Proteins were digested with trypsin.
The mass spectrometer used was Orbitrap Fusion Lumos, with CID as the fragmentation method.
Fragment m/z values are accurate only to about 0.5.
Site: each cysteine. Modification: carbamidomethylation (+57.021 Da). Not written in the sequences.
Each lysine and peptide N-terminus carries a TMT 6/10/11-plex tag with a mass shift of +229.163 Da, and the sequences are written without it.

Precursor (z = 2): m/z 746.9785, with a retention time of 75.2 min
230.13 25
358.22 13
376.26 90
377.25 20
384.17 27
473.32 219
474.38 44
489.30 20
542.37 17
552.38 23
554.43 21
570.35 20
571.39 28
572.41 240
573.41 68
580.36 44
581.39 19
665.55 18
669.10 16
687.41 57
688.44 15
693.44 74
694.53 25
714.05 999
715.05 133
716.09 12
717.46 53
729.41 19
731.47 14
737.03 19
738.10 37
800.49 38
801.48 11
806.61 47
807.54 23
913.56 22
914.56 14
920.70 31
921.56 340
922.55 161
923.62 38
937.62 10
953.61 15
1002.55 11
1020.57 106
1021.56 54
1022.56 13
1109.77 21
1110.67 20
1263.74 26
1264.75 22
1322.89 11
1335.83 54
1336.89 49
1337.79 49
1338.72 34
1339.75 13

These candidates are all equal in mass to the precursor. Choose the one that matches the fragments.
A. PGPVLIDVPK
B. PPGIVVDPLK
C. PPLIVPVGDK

PGPVLIDVPK (A). The b and y ions that match come to 13 for A, 4 for B and 2 for C.

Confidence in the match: secure, 99%
Ions assigned: b7 = 921.56; y3 = 572.41; y2 = 473.32; b7 M+1 = 922.55; b8 = 1020.57; y1 = 376.26; b5 = 693.44; y3 M+1 = 573.41; y4 = 687.41; b8 M+1 = 1021.56; b6 = 806.61; b4 = 580.36; y2 M+1 = 474.38; y5 = 800.49; prec-H2O++ = 738.10; b2 = 384.17; b5 M+1 = 694.53; b6 M+1 = 807.54; a4 = 552.38; y6 = 913.56; y3-H2O = 554.43; y8 = 1109.77; y1 M+1 = 377.25; b4 M+1 = 581.39; y4 M+1 = 688.44; y6 M+1 = 914.56; y5 M+1 = 801.48